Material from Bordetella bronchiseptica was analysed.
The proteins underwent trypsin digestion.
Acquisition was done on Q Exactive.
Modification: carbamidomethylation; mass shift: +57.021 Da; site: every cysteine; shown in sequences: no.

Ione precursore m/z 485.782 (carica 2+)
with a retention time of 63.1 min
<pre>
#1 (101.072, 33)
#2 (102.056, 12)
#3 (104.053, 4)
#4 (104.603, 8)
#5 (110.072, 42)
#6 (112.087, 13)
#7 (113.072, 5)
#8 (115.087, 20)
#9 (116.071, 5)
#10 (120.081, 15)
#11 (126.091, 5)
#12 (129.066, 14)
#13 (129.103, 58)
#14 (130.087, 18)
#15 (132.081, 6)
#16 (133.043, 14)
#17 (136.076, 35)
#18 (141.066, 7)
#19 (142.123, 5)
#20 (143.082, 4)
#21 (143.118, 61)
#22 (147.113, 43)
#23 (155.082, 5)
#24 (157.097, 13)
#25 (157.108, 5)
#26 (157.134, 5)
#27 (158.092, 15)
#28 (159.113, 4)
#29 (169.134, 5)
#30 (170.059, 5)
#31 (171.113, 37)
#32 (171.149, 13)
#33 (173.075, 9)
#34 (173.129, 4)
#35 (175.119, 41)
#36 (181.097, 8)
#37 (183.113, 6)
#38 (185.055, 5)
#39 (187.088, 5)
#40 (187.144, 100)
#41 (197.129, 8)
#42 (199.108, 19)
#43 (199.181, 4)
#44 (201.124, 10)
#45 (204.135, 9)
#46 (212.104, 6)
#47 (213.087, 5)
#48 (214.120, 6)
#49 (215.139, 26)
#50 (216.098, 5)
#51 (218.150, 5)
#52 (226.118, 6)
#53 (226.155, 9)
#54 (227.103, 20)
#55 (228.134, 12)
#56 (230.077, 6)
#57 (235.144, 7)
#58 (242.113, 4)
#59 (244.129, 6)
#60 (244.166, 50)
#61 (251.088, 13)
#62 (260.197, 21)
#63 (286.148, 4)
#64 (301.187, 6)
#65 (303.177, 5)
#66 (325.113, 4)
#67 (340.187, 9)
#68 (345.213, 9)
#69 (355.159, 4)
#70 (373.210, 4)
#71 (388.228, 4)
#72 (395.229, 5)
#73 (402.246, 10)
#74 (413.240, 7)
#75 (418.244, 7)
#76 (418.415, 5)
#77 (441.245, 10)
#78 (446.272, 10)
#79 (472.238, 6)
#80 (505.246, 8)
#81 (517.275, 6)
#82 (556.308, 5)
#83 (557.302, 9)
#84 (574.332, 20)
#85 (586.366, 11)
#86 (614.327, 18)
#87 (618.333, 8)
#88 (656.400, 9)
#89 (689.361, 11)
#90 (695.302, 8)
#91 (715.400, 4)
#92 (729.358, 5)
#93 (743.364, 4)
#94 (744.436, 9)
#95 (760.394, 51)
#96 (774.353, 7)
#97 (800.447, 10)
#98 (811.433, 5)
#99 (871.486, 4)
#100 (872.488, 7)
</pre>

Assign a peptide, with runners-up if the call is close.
{"VAGSPTLTPK": "99%"}

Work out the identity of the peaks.
129.10  y1-H2O
130.09  y1-NH3
143.12  a2
147.11  y1
171.11  b2
226.16  y2-H2O
228.13  b3
244.17  y2
345.21  y3
656.40  y6
800.45  y8
871.49  y9

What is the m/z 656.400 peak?
Peak m/z 656.400 -> y6: the last 6 residues (PTLTPK), charge 1+.

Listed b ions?
b2 and b3.

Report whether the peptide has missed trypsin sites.
It has none.